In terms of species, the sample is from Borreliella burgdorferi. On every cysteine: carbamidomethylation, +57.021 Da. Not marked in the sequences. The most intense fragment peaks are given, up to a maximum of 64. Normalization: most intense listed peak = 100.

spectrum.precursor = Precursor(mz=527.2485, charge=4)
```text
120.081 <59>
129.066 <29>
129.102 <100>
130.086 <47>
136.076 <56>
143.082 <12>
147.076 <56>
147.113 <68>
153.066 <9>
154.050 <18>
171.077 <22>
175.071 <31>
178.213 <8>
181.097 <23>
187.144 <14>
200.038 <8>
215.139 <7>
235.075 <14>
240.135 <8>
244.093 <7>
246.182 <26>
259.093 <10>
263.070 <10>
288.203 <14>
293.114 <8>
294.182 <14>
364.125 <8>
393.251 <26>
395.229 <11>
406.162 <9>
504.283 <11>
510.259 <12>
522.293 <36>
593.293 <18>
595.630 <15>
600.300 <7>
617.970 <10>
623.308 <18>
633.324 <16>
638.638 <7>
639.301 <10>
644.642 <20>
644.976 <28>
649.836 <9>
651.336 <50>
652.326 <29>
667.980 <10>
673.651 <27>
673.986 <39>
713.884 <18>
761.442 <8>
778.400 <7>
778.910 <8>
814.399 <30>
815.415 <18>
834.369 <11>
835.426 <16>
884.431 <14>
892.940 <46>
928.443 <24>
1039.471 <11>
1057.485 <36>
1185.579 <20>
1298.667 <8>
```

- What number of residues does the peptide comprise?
  17 residues.

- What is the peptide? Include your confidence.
  SSM(ox)DNEKIKENYEEFVK
Posterior probability: 99%
Alternatives: none found

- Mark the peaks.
  120.081 F immonium, 129.102 y1-H2O, 130.086 y1-NH3, 136.076 Y immonium, 147.076 a2, 147.113 y1, 175.071 b2, 235.075 int(SM(ox)), 244.093 int(NE), 246.182 y2, 259.093 int(EE), 263.070 int(M(ox)D), 293.114 int(YE), 393.251 y3, 406.162 int(EEF), 504.283 y4-H2O, 522.293 y4, 593.293 y9++, 595.630 y14+++, 633.324 y5-H2O, 644.642 y15+++, 644.976 y15+++ isotope, 649.836 y10++, 651.336 y5, 673.651 y16+++, 673.986 y16+++ isotope, 713.884 y11++, 778.400 y12++, 778.910 y12++ isotope, 814.399 y6, 815.415 y6 isotope, 835.426 y13++, 884.431 y14-NH3++, 892.940 y14++, 928.443 y7, 1039.471 y8-H2O, 1057.485 y8, 1185.579 y9, 1298.667 y10

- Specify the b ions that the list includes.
  b2.